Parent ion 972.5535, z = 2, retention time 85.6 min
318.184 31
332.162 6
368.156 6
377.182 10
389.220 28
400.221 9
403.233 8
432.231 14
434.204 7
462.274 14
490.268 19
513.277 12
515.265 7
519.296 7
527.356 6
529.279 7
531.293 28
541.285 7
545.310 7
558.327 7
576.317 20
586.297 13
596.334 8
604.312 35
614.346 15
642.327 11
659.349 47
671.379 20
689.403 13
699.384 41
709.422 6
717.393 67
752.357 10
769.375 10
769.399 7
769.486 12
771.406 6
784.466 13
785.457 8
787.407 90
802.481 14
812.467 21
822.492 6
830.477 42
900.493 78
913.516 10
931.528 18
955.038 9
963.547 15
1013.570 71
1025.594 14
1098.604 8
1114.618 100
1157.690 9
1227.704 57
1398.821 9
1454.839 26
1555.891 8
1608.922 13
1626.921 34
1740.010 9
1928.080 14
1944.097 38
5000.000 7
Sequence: GFIATGGLLTLLQQQQQK (prob. 0.99)
Modified residues: none
Calculated mass: 1943.0840 Da
Precursor error: +4.3 ppm
Explained intensity: 80%
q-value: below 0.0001
Marked peaks:
318.184 31 b(3)
332.162 6 unassigned
368.156 6 unassigned
377.182 10 unassigned
389.220 28 b(4)
400.221 9 unassigned
403.233 8 y(3)
432.231 14 unassigned
434.204 7 unassigned
462.274 14 a(5)
490.268 19 b(5)
513.277 12 y(4)-H2O
515.265 7 unassigned
519.296 7 unassigned
527.356 6 unassigned
529.279 7 b(6)-H2O
531.293 28 y(4)
541.285 7 unassigned
545.310 7 unassigned
558.327 7 unassigned
576.317 20 a(7)
586.297 13 b(7)-H2O
596.334 8 unassigned
604.312 35 b(7)
614.346 15 y(10)^2
642.327 11 y(5)-NH3
659.349 47 y(5)
671.379 20 unassigned
689.403 13 a(8)
699.384 41 b(8)-H2O
709.422 6 unassigned
717.393 67 b(8)
752.357 10 unassigned
769.375 10 unassigned
769.399 7 unassigned
769.486 12 unassigned
771.406 6 unassigned
784.466 13 unassigned
785.457 8 unassigned
787.407 90 y(6)
802.481 14 a(9)
812.467 21 b(9)-H2O
822.492 6 unassigned
830.477 42 b(9)
900.493 78 y(7)
913.516 10 b(10)-H2O
931.528 18 b(10)
955.038 9 unassigned
963.547 15 prec-H2O^2
1013.570 71 y(8)
1025.594 14 unassigned
1098.604 8 unassigned
1114.618 100 y(9)
1157.690 9 b(12)
1227.704 57 y(10)
1398.821 9 unassigned
1454.839 26 y(13)
1555.891 8 y(14)
1608.922 13 y(15)-H2O
1626.921 34 y(15)
1740.010 9 y(16)
1928.080 14 unassigned
1944.097 38 prec
5000.000 7 unassigned

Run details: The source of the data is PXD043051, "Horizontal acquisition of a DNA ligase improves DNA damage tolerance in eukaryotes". The sample originates from Adineta vaga. Sample conditions: material: whole animal soluble protein extract. Enzyme: trypsin. The instrument in this experiment was timsTOF Pro.